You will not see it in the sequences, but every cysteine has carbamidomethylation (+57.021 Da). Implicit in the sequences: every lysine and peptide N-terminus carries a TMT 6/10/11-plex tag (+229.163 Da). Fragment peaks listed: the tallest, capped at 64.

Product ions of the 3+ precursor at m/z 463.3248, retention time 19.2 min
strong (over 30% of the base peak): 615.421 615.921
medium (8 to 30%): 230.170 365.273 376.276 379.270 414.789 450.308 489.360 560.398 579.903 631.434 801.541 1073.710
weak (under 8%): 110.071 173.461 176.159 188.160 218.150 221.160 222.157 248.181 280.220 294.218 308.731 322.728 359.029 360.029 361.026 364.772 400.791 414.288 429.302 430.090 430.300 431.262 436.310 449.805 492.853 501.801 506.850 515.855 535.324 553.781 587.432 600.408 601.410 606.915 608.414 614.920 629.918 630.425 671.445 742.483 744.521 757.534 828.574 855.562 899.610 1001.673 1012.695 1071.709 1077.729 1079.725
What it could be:
1. KGLAAIK [0.99]
Mods: only the fixed ones
Elemental formula: C56[13C]12H121N12[15N]3O14
Theoretical neutral mass: 1386.9531 Da
Precursor mass error: -0.4 ppm
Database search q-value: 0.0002
Organism: Homo sapiens
Labelled peaks:
230.170: whole tag
294.218: b1^2+
322.728: b2^2+
376.276: y1
379.270: b3^2+
414.789: b4^2+
450.308: b5^2+
489.360: y2
506.850: b6^2+
560.398: y3
587.432: b1
631.434: y4
744.521: y5
757.534: b3
801.541: y6
828.574: b4
899.610: b5
1012.695: b6

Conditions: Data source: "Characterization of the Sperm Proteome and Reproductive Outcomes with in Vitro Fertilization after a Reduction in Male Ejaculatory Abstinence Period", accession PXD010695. The biological source of the sample is Homo sapiens. Sample details: material: sperm from semen; clinical group: normal. The digesting enzyme was trypsin. Recorded with HCD fragmentation (instrument: Orbitrap Fusion).